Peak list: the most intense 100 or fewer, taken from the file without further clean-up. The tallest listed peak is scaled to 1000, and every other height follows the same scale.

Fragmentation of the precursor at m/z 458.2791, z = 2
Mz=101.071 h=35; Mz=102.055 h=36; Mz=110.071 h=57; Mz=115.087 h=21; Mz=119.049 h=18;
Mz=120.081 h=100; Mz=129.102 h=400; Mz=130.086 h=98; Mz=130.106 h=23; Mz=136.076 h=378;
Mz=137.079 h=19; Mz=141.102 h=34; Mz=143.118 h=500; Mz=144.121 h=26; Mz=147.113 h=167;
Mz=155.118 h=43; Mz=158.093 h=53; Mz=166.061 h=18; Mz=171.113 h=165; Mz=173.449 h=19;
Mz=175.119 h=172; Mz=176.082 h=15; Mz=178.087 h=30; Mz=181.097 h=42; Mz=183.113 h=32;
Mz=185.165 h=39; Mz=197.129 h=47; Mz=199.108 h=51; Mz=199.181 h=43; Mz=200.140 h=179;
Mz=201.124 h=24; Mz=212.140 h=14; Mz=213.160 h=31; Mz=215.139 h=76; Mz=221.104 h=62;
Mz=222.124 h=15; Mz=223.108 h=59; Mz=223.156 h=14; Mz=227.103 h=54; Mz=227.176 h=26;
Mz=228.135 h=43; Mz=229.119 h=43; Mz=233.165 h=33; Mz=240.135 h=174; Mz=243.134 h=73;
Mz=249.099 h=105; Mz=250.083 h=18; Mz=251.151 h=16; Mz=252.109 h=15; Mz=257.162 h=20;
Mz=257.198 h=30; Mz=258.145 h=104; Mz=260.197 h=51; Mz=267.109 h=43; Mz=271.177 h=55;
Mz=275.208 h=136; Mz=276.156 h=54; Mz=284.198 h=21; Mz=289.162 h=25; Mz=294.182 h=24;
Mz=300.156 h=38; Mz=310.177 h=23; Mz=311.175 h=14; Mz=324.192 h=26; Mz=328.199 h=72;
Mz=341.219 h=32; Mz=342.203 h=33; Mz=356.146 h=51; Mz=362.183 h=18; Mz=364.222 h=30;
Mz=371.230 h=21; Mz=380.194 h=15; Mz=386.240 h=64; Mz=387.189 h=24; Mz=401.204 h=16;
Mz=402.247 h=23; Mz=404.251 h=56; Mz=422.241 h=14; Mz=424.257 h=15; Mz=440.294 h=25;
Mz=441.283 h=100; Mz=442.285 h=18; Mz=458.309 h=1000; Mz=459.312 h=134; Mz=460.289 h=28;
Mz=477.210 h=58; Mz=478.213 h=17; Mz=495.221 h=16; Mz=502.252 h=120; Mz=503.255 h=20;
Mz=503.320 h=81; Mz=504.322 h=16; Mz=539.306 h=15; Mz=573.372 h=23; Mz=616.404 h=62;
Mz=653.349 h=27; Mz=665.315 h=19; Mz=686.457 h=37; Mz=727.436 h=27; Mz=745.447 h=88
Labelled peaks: 102.055 is Imm-E | 129.102 is y1-18 | 130.086 is y1-17 | 130.106 is y1-18 isotope | 143.118 is a2 | 144.121 is a2 isotope | 147.113 is y1 | 171.113 is b2 | 257.198 is y2-18 | 275.208 is y2 | 300.156 is b3 | 324.192 is internal-EIV-18 | 342.203 is internal-EIV | 364.222 is y6-18^2 | 386.240 is y3-18 | 404.251 is y3 | 503.320 is y4 | 504.322 is y4 isotope | 616.404 is y5 | 727.436 is y6-18 | 745.447 is y6
Peptide candidates: {"GIEIVEKK": 0.99}
Modified residues: none | Formula: C41H74N10O13 | Calculated mass: 914.5437 Da | Explained intensity: 31% | Source protein: Outer membrane autotransporter barrel domain protein (HMPREF0397_0489, D5RBA4) | Taxon: Fusobacterium nucleatum | Observed mass: 914.544 Da | Order not shown by the fragments: G1-I2

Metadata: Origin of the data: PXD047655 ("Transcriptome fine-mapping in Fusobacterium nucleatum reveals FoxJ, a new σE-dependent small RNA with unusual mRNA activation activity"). Sample organism: Fusobacterium nucleatum subsp. nucleatum ATCC 23726. Recorded for this sample: strain: ATCC 23726; material: cells; genome: NZ_CP028109.1. The peptides come from proteins digested with trypsin. For these measurements the instrument was Orbitrap Fusion and fragmentation was done by HCD.